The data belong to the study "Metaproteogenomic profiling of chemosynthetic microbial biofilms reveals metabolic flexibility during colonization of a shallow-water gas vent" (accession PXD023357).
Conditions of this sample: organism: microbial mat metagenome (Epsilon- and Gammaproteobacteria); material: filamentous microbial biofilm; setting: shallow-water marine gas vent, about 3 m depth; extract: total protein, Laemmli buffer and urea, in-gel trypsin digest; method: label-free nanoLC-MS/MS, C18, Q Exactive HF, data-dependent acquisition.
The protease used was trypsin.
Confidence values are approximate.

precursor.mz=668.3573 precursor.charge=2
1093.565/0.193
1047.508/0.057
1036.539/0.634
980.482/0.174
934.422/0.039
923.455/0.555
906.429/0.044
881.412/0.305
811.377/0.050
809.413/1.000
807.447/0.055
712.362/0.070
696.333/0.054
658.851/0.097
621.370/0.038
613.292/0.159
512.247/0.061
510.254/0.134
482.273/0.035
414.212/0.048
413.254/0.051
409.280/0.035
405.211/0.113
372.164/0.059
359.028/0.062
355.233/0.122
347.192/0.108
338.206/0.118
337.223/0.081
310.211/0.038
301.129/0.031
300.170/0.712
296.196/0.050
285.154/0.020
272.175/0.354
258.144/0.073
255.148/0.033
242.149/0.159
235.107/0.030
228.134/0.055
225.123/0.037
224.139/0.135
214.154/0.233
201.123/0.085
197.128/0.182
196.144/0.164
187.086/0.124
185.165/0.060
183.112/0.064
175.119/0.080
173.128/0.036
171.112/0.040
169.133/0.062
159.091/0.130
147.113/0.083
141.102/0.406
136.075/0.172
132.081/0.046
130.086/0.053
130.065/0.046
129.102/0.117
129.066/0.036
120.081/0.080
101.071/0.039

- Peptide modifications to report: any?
  Nope.

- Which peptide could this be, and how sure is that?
  LWLNPVTSYSR (confidence 99%)

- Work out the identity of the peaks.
  136.075 → Y immonium
159.091 → W immonium
169.133 → int. PV-CO
173.128 → int. VT-CO
175.119 → y(1)
183.112 → int. VT-H2O
197.128 → int. PV
201.123 → int. VT
228.134 → int. LN
272.175 → a(2)
300.170 → b(2)
405.211 → y(7)++
413.254 → b(3)
414.212 → int. WLN
512.247 → y(4)
613.292 → y(5)
712.362 → y(6)
809.413 → y(7)
906.429 → y(8)-NH3
923.455 → y(8)
1036.539 → y(9)

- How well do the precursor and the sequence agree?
  The error is +1.3 ppm, given a calculated m/z of 668.3564.